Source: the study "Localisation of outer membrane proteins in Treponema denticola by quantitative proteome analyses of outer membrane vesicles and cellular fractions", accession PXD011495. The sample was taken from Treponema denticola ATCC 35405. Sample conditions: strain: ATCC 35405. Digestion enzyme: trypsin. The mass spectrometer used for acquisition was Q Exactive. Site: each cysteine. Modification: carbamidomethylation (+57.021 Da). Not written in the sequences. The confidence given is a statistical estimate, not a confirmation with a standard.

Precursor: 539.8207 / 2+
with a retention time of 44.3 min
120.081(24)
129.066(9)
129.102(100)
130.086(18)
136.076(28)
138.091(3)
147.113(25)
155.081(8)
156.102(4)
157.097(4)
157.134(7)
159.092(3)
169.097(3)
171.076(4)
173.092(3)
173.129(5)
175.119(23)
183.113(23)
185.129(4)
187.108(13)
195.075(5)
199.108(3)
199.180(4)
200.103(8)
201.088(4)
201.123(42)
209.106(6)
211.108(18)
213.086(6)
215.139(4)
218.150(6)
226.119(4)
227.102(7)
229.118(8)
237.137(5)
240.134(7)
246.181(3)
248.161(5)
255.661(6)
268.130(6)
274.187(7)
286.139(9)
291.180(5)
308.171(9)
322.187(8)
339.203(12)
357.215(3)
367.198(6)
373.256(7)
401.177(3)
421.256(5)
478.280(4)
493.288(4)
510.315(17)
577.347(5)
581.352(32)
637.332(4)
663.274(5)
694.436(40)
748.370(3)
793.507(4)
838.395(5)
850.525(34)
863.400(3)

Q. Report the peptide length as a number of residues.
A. 10 amino acid residues.

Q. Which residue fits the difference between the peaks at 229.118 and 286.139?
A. Taking the difference yields 57.021, in agreement with glycine (G), residue mass 57.021.

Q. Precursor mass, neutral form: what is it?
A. In daltons, 1077.627, from (m/z − 1.00728) × 2.

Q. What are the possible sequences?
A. EVGVIAHVVR
Estimated probability: 99%

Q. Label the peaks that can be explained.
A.
175.12  y1+
201.12  a2+
211.11  b2-H2O+
229.12  b2+
268.13  b3-H2O+
274.19  y2+
286.14  b3+
291.18  y5++
308.17  int(AHV)
322.19  int(IAH)
367.20  b4-H2O+
373.26  y3+
421.26  int(VIAH)
493.29  y4-NH3+
510.32  y4+
581.35  y5+
694.44  y6+
793.51  y7+
850.53  y8+

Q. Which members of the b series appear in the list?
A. b2 and b3.

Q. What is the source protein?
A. Ribosome-binding ATPase YchF (ychF, Q73QY8), residues 96 to 105.

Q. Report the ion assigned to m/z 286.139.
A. It is b3+ at m/z 286.139: the first 3 residues (EVG), charge 1+.